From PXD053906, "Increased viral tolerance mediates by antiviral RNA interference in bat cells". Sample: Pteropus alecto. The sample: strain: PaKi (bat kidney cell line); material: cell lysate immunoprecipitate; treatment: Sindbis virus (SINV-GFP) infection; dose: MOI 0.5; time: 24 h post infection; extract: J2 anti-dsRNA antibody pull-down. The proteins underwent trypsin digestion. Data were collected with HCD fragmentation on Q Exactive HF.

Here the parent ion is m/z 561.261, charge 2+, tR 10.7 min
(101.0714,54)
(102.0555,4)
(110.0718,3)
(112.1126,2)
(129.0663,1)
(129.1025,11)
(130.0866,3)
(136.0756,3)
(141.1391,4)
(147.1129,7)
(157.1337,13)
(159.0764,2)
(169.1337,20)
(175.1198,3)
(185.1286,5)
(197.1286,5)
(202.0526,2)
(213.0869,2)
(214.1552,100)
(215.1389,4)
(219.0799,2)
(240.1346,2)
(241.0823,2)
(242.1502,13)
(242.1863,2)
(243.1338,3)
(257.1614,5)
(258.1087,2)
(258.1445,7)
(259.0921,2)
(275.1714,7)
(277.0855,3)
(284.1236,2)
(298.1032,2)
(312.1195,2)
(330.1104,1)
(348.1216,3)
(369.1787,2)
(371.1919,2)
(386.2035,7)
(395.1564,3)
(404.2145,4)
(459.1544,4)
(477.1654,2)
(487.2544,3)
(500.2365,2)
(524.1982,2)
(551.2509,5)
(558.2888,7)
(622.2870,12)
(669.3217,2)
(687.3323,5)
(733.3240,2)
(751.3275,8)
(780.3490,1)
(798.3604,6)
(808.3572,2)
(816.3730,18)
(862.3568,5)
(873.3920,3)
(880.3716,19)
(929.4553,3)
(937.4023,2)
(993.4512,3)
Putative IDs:
1. (cam)-ALEEAM(ox)EQK	probable
PTMs: carbamidomethylation on the N-terminus and oxidation on M6
Monoisotopic mass: 1120.5070 Da
Bonds covered: 8 of 8
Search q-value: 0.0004
Species: Pteropus alecto
Fragment ions: 147.1129 y1+, 275.1714 y2+, 404.2145 y3+, 551.2509 y4+, 622.2870 y5+, 751.3275 y6+, 880.3716 y7+, 993.4512 y8+, 129.0663 b1+, 242.1502 b2+, 371.1919 b3+, 500.2365 b4+, 129.1025 y1-H2O+, 130.0866 y1-NH3+, 257.1614 y2-H2O+, 258.1445 y2-NH3+, 386.2035 y3-H2O+, 487.2544 y4-CH4SO+, 558.2888 y5-CH4SO+, 687.3323 y6-CH4SO+, 733.3240 y6-H2O+, 816.3730 y7-CH4SO+, 862.3568 y7-H2O+, 929.4553 y8-CH4SO+, 101.0714 a1+, 214.1552 a2+, 215.1389 int. LE-CO, 219.0799 int. AM(ox), 241.0823 int. EE-H2O, 243.1338 int. LE, 258.1087 int. EQ, 259.0921 int. EE, 277.0855 int. M(ox)E, 330.1104 int. EAM(ox)-H2O, 348.1216 int. EAM(ox), 477.1654 int. EEAM(ox), 102.0555 immonium E